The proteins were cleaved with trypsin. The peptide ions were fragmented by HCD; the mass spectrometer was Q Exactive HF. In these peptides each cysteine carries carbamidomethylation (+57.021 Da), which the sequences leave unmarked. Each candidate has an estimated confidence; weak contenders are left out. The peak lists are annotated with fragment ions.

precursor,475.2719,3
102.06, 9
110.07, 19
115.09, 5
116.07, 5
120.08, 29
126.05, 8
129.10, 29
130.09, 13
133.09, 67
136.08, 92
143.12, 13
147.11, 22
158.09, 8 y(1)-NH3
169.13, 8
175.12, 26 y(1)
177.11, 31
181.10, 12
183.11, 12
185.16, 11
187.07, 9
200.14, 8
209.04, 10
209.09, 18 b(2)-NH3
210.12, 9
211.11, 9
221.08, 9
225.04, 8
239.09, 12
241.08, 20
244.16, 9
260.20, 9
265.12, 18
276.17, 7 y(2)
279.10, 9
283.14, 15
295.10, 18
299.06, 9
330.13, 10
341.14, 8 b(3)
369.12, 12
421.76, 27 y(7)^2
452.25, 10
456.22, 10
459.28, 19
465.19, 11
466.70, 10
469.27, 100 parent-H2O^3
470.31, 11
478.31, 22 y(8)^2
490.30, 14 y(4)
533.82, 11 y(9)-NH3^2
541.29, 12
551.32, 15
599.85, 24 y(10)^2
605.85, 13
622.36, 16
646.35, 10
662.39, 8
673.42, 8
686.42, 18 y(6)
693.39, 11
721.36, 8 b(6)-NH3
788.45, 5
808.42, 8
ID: QPDQLRPVTLTR 0.99
Mods: none
Formula: C61H106N20O19
Mass error: -0.3 ppm
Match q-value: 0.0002
Order not fixed by the main ion series: Q1-P2, P7-V8, T9-L10